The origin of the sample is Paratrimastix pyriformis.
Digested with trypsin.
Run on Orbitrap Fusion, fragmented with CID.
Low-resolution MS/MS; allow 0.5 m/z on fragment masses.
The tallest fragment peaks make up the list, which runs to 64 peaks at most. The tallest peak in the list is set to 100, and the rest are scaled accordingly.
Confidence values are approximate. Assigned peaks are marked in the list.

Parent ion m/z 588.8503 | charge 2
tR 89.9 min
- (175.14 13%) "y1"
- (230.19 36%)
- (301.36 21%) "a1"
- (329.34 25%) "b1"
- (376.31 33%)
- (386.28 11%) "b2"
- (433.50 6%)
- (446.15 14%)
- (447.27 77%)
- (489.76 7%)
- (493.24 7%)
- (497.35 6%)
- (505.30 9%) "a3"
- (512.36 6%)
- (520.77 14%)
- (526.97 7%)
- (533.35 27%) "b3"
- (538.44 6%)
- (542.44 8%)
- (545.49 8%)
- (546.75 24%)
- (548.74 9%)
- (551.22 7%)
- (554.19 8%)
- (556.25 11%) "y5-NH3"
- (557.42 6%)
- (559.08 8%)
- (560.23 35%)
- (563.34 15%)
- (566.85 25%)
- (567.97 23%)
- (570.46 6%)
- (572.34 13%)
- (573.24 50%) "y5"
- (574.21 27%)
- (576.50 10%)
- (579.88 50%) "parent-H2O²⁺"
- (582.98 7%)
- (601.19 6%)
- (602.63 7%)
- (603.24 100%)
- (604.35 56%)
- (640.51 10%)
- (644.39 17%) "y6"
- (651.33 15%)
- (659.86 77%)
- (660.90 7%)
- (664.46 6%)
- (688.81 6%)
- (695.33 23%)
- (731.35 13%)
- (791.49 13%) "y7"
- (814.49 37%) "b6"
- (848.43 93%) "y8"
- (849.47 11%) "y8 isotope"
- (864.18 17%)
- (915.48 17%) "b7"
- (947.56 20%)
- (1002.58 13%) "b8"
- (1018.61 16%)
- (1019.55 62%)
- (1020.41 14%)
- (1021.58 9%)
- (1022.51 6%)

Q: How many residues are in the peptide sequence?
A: 9 residues long.

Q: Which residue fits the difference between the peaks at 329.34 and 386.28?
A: The observed gap, 56.94, agrees with the residue mass of glycine (G), 57.02.

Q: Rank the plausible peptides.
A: (tmt)-VGFAPLTSR (confident, 99%)

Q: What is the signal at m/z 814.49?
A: At m/z 814.49 the ion is b6, which denotes the first 6 residues (VGFAPL), charge 1+.

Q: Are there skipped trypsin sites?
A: None.

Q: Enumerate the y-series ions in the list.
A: y1, y5, y6, y7 and y8.

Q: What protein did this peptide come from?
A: Tubulin beta chain (PAPYR_744, A0ABQ8UUD6), residues 268 to 276; it is shared, with other genes numbering 1.